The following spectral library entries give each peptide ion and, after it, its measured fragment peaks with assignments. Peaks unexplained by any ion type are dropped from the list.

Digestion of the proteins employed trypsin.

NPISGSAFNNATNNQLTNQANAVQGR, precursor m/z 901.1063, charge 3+
186.088 402 = int(NA)
195.076 679 = b2-17
212.103 2732 = b2
216.098 1035 = int(TN)
229.093 1241 = int(NN)
232.140 5688 = y2
243.109 1346 = int(NQ)
307.176 1719 = b3-18
308.160 4170 = b3-17
325.188 6191 = b3
342.189 752 = y3-18
343.171 1308 = y3-17
360.199 8774 = y3
394.210 425 = b4-18
395.194 1246 = b4-17
412.220 1870 = b4
451.231 773 = b5-18
459.266 4462 = y4
469.245 442 = b5
530.306 3994 = y5
556.272 1095 = b6
609.299 1800 = b7-18
627.314 1860 = b7
644.348 6547 = y6
715.384 8232 = y7
774.378 1116 = b8
826.415 1058 = y8-17
843.445 3979 = y8
888.419 1041 = b9
940.457 1120 = y9-17
957.486 6450 = y9
1041.508 1870 = y10-17
1056.476 1164 = b11-17
1058.531 9999 = y10
1073.505 1213 = b11
1154.586 1225 = y11-17
1171.623 5922 = y11
1174.536 422 = b12
1282.662 959 = y12-17
1288.595 395 = b13
1527.767 351 = y14
1611.788 415 = y15-17
P(correct): 99%

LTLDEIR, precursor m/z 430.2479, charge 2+
74.060 330 = imm(T)
86.096 9999 = imm(L/I)
175.119 785 = y1
187.144 3093 = a2
197.129 580 = b2-18
215.139 1399 = b2
245.076 117 = int(DE)
270.192 109 = y2-18
271.176 156 = y2-17
288.202 1437 = y2
358.160 108 = int(LDE)
417.244 1071 = y3
532.271 1546 = y4
645.356 2307 = y5
746.401 987 = y6
P(correct): 99%

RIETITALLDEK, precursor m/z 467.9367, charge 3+
102.055 1545 = imm(E)
112.087 378 = imm(R-17)
129.102 6020 = y1-18
129.111 359 = a1
130.086 2304 = y1-17
145.097 3640 = int(TA-28)
147.113 5019 = y1
157.134 4253 = int(AL-28)
173.092 3125 = int(TA)
185.128 2922 = int(AL)
187.143 477 = int(TI-28)
197.129 356 = int(TI-18)
199.181 1122 = int(LL-28)
201.124 428 = int(LD-28)
215.139 1193 = int(TI)
227.175 519 = int(LL)
229.119 381 = int(LD)
245.076 586 = int(DE)
258.145 5414 = y2-18
276.155 5190 = y2
286.176 1476 = int(ITA)
342.202 1278 = int(LLD)
371.241 401 = a3
373.169 371 = y3-18
391.181 2866 = y3
399.234 3310 = b3
472.288 2350 = a4
482.271 3100 = b4-18
500.283 9999 = b4
504.267 4033 = y4
585.373 3132 = a5
613.368 4106 = b5
617.348 3945 = y5
688.385 2986 = y6
696.403 2512 = b6-18
714.412 1516 = b6
785.450 1573 = b7
789.442 2013 = y7
P(correct): 99%

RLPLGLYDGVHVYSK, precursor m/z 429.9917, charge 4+
129.102 2396 = y1-18
130.086 890 = y1-17
136.076 8857 = imm(Y)
143.118 3923 = int(LG-28)
147.113 2002 = y1
171.113 597 = int(LG)
234.144 894 = y2
242.198 2264 = a2
270.193 9999 = b2
336.121 993 = int(YDG)
397.208 1016 = y3
496.282 642 = y4
537.352 4296 = b5
633.337 2272 = y5
904.456 986 = y8
P(correct): 99%